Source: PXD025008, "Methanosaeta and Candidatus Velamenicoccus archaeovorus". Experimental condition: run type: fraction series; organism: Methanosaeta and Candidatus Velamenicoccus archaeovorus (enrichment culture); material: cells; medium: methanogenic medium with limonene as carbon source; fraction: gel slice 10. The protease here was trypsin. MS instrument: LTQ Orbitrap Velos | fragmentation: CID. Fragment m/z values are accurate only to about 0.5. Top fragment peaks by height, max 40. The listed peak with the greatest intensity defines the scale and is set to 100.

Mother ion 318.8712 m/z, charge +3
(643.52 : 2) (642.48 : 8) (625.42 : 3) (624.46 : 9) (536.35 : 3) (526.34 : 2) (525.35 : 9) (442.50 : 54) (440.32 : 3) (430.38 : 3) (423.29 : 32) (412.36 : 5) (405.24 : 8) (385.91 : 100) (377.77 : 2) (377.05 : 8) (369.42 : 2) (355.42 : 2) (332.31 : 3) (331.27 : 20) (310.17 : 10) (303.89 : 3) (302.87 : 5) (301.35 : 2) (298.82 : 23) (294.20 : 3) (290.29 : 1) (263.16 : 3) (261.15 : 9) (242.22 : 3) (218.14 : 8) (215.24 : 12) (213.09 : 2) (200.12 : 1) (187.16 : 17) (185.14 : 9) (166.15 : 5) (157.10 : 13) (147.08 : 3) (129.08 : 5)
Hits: {"ALKPDVLAK": "secure, 99%"}
Mods: none; Molecular formula: C44H79N11O12; Calculated mass: 953.5910 Da; Precursor mass error: +0.8 ppm; Explained intensity: 63%; Cleavages seen: 7 of 8; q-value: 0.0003; Observed mass: 953.592 Da; Order not shown by the fragments: P4-D5
Annotated peaks: 385.91 is y7++ | 442.50 is y8++ | 331.27 is y3 | 157.10 is b3++ or a2 | 525.35 is b5 | 185.14 is b2 | 624.46 is b6 | 405.24 is b8++ | 218.14 is y2 | 642.48 is y6 | 166.15 is y3++ | 263.16 is b5++ | 147.08 is y1 | 430.38 is y4 | 369.42 is b7++ | 526.34 is b5 isotope | 643.52 is y6 isotope